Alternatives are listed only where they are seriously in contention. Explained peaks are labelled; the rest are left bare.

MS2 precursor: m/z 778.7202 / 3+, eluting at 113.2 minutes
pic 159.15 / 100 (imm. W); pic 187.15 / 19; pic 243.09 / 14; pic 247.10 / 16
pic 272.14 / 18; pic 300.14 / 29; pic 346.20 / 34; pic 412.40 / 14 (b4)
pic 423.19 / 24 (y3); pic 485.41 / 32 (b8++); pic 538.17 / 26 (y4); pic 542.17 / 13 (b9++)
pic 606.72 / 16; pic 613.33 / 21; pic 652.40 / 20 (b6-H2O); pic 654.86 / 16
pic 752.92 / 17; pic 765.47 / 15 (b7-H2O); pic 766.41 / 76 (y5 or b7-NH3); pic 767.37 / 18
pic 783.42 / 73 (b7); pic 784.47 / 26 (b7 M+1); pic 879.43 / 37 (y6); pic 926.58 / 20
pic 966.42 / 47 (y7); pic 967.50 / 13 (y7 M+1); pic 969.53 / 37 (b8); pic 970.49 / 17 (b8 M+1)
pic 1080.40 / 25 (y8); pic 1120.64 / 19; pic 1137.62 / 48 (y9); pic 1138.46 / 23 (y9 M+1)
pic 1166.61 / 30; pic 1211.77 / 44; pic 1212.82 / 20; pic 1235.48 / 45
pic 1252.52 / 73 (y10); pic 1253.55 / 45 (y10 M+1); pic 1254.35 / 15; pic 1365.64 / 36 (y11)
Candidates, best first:
  GLKLEELWLDGNSLC(nem)DTFR	confident
Elemental formula: C104H160N26O33S
Theoretical neutral mass: 2333.1362 Da
Precursor mass error: +1.1 ppm
Intensity explained: 67%
Cleavages seen: 10 of 18
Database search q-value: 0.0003
Source protein: Nuclear RNA export factor 1 (NXF1, Q9UBU9)
Position in protein: 314-332
Organism: Homo sapiens
Order taken from the database: G1-L4, E5-L7, L14-C15, T17-R19

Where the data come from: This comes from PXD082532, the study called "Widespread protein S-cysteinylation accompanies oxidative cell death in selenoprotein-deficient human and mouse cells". The study's record names Homo sapiens and Mus musculus. The proteins had been digested by trypsin. Mass spectrometer: Orbitrap Fusion Lumos. Fragmentation method: HCD. MS2 resolution: low (0.5 m/z tolerance).